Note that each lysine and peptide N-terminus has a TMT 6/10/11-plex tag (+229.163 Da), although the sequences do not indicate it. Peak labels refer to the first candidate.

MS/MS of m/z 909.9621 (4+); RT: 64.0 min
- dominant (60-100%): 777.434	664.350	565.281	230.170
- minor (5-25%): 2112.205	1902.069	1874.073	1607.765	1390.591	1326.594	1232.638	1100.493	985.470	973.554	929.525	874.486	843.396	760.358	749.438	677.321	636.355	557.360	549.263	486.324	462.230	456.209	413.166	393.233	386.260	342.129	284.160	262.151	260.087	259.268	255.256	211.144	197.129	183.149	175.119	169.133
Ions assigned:
175.119  y1 +R
262.151  y2 +S
462.230  y4 +AE
549.263  y5 +S
677.321  y6 +Q
393.233  b1 +Y
565.281  b3 +GD
664.350  b4 +V
777.434  b5 +L
874.486  b6 +P
973.554  b7 +V
1232.638  b10 +SGD
1902.069  b14
2112.205  b16 +PI
760.358  y7-64
1390.591  y13-64
636.355  a4
749.438  a5
1874.073  a14
169.133  int. PV-28
183.149  int. LP-28
197.129  int. PV
211.144  int. LP
260.087  int. SGD
284.160  int. PVS
342.129  int. PED
413.166  int. APED
456.209  int. PVSGD
486.324  int. QK
557.360  int. AQK
230.170  cleaved tag
First choice: YGDVLPVSGDLAQKPIAPEDAAM[Oxidation]M[Oxidation]QSAESR
P(correct): 0.90
Not ruled out: none found
Modified residues: oxidation on M23 and oxidation on M24; Theoretical neutral mass: 3635.8217 Da; Matched intensity: 87%; Bonds covered: 14 of 29; Protein's organism: Pisum sativum; Neutral mass: 3635.819 Da; Order not fixed by the main ion series: G2-D3, S8-D10, L11-K14, P15-I16, A17-M24, A27-E28

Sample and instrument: Species of origin: Lathyrus oleraceus subsp. oleraceus. The peptides come from proteins digested with trypsin. The mass spectrometer was Q Exactive.